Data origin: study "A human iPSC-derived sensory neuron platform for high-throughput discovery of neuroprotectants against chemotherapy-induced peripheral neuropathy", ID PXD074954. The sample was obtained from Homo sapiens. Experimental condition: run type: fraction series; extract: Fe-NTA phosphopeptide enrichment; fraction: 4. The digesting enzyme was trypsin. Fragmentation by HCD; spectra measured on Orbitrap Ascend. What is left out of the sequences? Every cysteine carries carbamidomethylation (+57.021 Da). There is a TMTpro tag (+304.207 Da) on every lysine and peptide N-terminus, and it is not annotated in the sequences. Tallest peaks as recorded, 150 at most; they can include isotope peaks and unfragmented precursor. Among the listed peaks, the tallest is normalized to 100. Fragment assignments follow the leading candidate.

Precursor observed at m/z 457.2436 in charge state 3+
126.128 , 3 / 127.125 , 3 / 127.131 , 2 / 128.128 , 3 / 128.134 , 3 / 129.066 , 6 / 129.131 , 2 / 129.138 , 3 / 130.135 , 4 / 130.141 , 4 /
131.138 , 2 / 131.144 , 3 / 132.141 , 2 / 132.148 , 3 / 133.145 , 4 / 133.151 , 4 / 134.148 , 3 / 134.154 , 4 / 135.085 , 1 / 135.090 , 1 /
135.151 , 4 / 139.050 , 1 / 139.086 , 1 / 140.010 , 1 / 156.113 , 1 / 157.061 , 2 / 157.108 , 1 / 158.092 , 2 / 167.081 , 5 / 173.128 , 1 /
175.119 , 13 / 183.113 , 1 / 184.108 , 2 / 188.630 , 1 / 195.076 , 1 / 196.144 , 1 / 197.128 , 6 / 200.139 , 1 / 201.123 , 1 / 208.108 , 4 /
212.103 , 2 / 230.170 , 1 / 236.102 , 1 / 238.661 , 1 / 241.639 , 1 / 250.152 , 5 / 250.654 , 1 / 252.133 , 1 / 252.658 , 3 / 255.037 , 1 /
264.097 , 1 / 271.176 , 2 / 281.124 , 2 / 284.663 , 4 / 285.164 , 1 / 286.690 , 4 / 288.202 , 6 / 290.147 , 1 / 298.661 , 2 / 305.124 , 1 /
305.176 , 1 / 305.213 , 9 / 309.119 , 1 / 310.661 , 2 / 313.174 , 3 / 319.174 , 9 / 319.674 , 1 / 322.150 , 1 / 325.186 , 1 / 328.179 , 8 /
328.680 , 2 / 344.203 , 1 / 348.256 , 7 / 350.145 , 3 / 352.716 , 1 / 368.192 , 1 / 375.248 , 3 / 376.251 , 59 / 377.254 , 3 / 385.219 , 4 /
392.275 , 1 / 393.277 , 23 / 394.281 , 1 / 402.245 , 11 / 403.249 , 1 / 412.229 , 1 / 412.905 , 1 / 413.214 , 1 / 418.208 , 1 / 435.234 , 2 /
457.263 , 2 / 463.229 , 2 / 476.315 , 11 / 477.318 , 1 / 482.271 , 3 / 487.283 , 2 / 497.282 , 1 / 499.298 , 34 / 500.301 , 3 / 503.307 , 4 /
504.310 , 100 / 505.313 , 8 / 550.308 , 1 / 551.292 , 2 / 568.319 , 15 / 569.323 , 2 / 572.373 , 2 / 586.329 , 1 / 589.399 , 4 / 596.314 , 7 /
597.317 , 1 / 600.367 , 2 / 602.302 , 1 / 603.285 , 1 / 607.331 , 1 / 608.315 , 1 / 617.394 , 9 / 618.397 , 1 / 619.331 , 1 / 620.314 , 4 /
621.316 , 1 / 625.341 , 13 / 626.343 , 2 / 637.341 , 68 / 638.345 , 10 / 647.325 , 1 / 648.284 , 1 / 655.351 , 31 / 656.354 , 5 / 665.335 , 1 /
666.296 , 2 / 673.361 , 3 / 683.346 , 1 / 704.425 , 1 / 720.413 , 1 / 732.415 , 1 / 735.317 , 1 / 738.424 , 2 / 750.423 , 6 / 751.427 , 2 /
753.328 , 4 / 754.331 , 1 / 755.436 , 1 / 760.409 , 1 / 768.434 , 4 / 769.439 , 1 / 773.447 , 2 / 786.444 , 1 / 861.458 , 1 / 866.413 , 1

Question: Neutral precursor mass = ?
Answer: 1368.709 Da [(m/z − 1.00728) × 3].

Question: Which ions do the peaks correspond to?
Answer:
- y1 +R, 175.119
- y2 +L, 288.202
- y3 +N, 402.245
- y4 +P, 499.298
- y4^2, 250.152
- y5 +S[Phospho], 666.296
- y6 +S, 753.328
- y7 +I, 866.413
- b1 +A, 376.251
- b2 +Q, 504.310
- b3 +I, 617.394
- b4 +S, 704.425
- y1-18, 157.108
- y1-17, 158.092
- y2-17, 271.176
- y3-17, 385.219
- y4-17, 482.271
- y4-17^2, 241.639
- y5-98, 568.319
- y5-18, 648.284
- y5-98^2, 284.663
- y6-98, 655.351
- y6-18, 735.317
- y6-98^2, 328.179
- y7-98, 768.434
- b2-17, 487.283
- b3-17, 600.367
- b5-98, 773.447
- a1, 348.256
- a2, 476.315
- a3, 589.399
- IS-28 internal, 173.128
- IS-18 internal, 183.113
- PN-28 internal, 184.108
- IS internal, 201.123
- PN internal, 212.103
- SS[Phospho] internal, 255.037
- PNL internal, 325.186
- cleaved tag, 305.213
- tag reporter, 126.128
- tag reporter, 127.125
- tag reporter, 127.131
- tag reporter, 128.128
- tag reporter, 128.134
- tag reporter, 129.131
- tag reporter, 129.138
- tag reporter, 130.135
- tag reporter, 130.141
- tag reporter, 131.138
- tag reporter, 131.144
- tag reporter, 132.141
- tag reporter, 132.148
- tag reporter, 133.145
- tag reporter, 133.151
- tag reporter, 134.148
- tag reporter, 134.154
- tag reporter, 135.151
- y4^2+i, 250.654
- y5-98^2+i, 285.164
- y6-98^2+i, 328.680
- b1+i, 377.254
- y3+i, 403.249
- a2+i, 477.318
- y4+i, 500.301
- b2+i, 505.313
- y5-98+i, 569.323
- b3+i, 618.397
- y6-98+i, 656.354
- y6+i, 754.331
- y7-98+i, 769.439

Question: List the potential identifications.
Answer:
  AQISS[Phospho]PNLR, secure

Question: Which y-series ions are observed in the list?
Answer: y1, y2, y3, y4, y5, y6 and y7.

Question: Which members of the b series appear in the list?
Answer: b1, b2, b3 and b4.